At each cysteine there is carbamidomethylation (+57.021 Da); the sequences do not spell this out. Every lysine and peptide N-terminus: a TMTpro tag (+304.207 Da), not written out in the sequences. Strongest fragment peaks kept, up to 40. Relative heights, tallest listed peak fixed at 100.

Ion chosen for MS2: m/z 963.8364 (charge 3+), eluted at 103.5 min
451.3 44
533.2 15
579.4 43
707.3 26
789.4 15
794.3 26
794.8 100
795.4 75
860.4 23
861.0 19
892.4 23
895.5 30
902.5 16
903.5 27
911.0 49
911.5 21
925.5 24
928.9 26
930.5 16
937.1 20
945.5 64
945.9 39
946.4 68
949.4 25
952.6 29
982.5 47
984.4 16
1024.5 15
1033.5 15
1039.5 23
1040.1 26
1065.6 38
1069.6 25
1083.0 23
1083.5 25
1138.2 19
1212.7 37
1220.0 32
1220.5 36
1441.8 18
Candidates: {"NLDAAYLFTQFMTSSTSQQK": "confident, 99%"}
Chemical formula: C116[13C]14H203N27[15N]4O40S | Calculated mass: 2888.4875 Da | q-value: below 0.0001 | Neutral mass: 2888.487 Da
Labelled peaks:
y1: 451.3
b7(2+): 533.2
y2: 579.4
y3: 707.3
b5: 789.4
y4: 794.3
b11(2+): 794.8
b12(2+): 860.4
y5: 895.5
b13(2+): 911.0
b14-18(2+): 945.5
b6: 952.6
y6: 982.5
b16-18(2+): 1039.5
b7: 1065.6
y7: 1069.6
b17-18(2+): 1083.0
b8: 1212.7
b19(2+): 1220.5
b10: 1441.8

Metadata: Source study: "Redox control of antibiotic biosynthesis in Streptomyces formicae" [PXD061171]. Material from Streptomyces formicae was analysed. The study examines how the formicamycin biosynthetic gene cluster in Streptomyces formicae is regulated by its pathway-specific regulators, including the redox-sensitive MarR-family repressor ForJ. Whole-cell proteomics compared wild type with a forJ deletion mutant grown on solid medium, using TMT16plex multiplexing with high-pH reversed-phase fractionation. Sample conditions: material: whole-cell biomass; medium: SFM agar; time: 5 days growth. Protease: trypsin. The mass spectrometer used was Orbitrap Eclipse, with CID as the fragmentation method. Fragment tolerance: 0.5 m/z.